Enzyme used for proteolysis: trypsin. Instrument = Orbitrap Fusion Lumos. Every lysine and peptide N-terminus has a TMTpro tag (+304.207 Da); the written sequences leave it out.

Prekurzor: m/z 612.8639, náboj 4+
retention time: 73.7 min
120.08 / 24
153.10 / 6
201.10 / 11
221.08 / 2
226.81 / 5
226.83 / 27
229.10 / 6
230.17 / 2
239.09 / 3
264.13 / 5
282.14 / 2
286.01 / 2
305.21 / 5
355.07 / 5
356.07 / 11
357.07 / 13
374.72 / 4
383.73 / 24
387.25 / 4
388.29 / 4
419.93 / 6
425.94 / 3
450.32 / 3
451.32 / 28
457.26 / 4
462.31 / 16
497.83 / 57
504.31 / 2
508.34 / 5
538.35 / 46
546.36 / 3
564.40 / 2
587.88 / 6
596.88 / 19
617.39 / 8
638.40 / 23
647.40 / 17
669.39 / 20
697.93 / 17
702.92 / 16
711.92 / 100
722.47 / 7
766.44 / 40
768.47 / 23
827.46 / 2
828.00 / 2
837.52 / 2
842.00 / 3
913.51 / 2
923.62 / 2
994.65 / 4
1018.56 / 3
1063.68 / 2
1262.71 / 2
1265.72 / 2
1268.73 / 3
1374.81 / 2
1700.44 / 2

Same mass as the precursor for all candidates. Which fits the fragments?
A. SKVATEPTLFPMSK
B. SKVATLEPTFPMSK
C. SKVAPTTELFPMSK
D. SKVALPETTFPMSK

C, SKVAPTTELFPMSK.

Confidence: 0.99
Annotation:
| m/z | ion |
|---|---|
| 711.92 | b8²⁺ |
| 497.83 | b4²⁺ |
| 538.35 | y2 |
| 766.44 | y4 |
| 451.32 | y1 |
| 120.08 | immonium F |
| 383.73 | y4²⁺ |
| 638.40 | b7-H2O²⁺ |
| 768.47 | b9²⁺ |
| 669.39 | y3 |
| 596.88 | b6²⁺ |
| 647.40 | b7²⁺ |
| 702.92 | b8-H2O²⁺ |
| 462.31 | b3²⁺ |
| 201.10 | int. PM-CO |
| 229.10 | int. PM |
| 587.88 | b6-H2O²⁺ |
| 305.21 | tag ion |
| 994.65 | b4 |
| 374.72 | y4-H2O²⁺ |
| 457.26 | y5²⁺ |
| 842.00 | b10²⁺ |
| 546.36 | b5²⁺ |
| 923.62 | b3 |
| 913.51 | y5 |